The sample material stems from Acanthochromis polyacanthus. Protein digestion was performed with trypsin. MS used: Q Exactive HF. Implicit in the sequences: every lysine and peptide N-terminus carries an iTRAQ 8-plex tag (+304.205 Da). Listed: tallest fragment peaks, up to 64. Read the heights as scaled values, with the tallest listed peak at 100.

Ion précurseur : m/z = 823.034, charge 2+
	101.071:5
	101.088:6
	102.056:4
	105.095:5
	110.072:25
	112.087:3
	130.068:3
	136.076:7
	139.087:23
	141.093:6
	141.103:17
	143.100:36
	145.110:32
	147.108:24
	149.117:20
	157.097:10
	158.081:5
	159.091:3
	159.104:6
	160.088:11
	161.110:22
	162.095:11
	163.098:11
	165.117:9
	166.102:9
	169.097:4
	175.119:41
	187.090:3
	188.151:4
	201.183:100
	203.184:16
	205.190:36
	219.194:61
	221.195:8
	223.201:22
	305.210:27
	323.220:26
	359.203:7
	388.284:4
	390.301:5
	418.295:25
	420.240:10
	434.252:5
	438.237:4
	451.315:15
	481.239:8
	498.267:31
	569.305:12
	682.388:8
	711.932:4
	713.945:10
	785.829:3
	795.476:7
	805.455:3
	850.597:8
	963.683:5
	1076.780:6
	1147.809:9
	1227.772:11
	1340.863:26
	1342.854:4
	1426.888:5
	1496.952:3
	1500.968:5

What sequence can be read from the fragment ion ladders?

Precursor: m/z 823.034; charge: 2+; neutral mass: 1644.053 Da.

Reading from the C-terminal end, the y series starts at water plus a proton (19.018):
y1 175.119: +156.101 = R
y ion 498.267: +323.148 = possibly H + W (order not shown)
y ion 569.305: +71.038 = A
y ion 682.388: +113.083 = L/I
y ion 795.476: +113.088 = L/I
y ion 1227.772: +432.296 = K(+304.21)
Interval from the last y ion to the full peptide (MH+): 417.29 = L/I with the terminal +304.21

Reading the b ions from the N-terminus, with a proton (1.007) as the start:
b1 418.295: +417.288 = L/I with the terminal +304.21
b2 850.597: +432.302 = K(+304.21)
b3 963.683: +113.086 = L/I
b5 1147.809: +184.126 = possibly A + L/I (order not shown)

These singly charged ions give only part of the sequence: LKLLA<gap 323.148>R. Mass does not tell L from I, so L stands for either.

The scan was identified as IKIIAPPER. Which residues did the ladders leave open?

PPE weighs 323.148, for the gap of 323.148.
Whole peptide: calculated 1644.055 Da, measured 1644.053.

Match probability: 99%
Peak annotations: 175.119 y1 | 498.267 y4 | 569.305 y5 | 682.388 y6 | 795.476 y7 | 1227.772 y8 | 418.295 b1 | 850.597 b2 | 963.683 b3 | 1147.809 b5 | 481.239 y4-NH3 | 390.301 a1 | 102.056 immonium E | 112.087 immonium R-NH3 | 305.210 intact tag